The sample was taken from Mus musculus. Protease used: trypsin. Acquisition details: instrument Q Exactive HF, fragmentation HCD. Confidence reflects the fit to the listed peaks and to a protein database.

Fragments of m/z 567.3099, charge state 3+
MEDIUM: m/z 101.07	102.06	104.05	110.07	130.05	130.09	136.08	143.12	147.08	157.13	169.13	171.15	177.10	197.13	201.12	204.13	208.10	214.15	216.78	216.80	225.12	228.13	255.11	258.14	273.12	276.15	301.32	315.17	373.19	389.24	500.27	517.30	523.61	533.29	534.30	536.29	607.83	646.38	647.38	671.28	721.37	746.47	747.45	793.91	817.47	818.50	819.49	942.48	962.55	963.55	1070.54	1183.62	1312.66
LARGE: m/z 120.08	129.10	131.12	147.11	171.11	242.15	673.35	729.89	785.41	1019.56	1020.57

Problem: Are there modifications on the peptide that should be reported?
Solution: No, there is none to report.

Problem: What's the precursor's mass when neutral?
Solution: 1698.908 Da, which is the difference m/z − 1.00728 multiplied by 3.

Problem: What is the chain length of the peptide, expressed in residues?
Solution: 14 residues.

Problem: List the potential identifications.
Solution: {"LQLMLRQANDQLEK": 0.99}

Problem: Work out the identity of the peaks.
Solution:
Imm-Q	101.07
Imm-E	102.06
Imm-M	104.05
y_1-H2O	129.10
y_1-NH3	130.09
y_1	147.11
a_2	214.15
b_2-NH3	225.12
b_2	242.15
y_2-H2O	258.14
y_2	276.15
internal-QLM	373.19
y_3	389.24
y_4-NH3	500.27
y_4	517.30
y_10++	607.83
y_11++	673.35
y_12-NH3++	721.37
y_12++	729.89
y_13-NH3++	785.41
y_13++	793.91
b_10	1183.62

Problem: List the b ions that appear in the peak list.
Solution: b2 and b10.

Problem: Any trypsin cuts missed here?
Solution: 1, namely after R6.

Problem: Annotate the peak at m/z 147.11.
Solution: m/z 147.11: y_1, the last residue (K), charge 1+.